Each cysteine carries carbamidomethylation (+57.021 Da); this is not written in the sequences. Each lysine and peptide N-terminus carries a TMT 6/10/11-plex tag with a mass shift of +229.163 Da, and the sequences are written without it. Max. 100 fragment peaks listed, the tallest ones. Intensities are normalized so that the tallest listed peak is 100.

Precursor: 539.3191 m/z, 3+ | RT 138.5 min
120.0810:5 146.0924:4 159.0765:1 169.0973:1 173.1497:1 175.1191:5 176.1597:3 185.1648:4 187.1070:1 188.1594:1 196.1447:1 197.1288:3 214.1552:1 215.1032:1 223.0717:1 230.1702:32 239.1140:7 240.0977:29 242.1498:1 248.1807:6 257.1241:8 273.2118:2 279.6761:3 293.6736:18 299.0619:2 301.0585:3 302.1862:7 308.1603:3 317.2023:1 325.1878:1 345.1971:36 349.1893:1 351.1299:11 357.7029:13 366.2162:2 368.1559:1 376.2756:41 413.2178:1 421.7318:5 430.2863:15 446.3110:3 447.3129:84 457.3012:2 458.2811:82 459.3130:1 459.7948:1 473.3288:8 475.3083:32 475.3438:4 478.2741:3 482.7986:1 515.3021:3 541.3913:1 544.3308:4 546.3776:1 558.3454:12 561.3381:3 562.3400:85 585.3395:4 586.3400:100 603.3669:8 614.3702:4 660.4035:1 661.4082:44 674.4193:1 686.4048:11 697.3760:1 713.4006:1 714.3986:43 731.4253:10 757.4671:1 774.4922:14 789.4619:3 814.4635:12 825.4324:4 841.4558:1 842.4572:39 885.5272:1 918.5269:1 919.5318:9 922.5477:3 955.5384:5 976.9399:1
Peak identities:
mz,ion
376.2756,y1 +K
447.3129,y2 +A
562.3400,y3 +D
661.4082,y4 +V
774.4922,y5 +L
345.1971,b1 +D
458.2811,b2 +L
586.3400,b3 +Q
714.3986,b4 +Q
842.4572,b5 +Q
955.5384,b6 +L
544.3308,y3-18
757.4671,y5-17
885.5272,y6-17
697.3760,b4-17
825.4324,b5-17
317.2023,a1
430.2863,a2
558.3454,a3
686.4048,a4
814.4635,a5
187.1070,int VD-28
214.1552,int LQ-28
215.1032,int VD
242.1498,int LQ
257.1241,int QQ
230.1702,tag ion
Hits:
1. DLQQQLVDAK	99%
Modified residues: only the fixed ones
Chemical formula: C65[13C]8H124N16[15N]2O22
Mass error: +0.5 ppm
Bond coverage: 9 of 9
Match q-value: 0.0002
Protein: Alpha-taxilin (TXLNA, P40222)
Taxon: Homo sapiens
Observed mass: 1614.935 Da
Residues the ladder does not order: none

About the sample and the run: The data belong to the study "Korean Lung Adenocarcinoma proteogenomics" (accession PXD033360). In terms of species, the sample is from Homo sapiens. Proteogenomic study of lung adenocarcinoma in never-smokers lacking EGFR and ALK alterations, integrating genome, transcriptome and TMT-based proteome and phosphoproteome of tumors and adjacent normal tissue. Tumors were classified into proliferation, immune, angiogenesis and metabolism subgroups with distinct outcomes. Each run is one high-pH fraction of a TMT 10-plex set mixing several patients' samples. The sample: material: lung tissue; clinical group: never-smoker lung adenocarcinoma without EGFR or ALK alteration; extract: tryptic peptides, high-pH reversed-phase fraction, global proteome; fraction: 13. Digestion protease: trypsin. The measurements used Q Exactive as the mass spectrometer and HCD for fragmentation.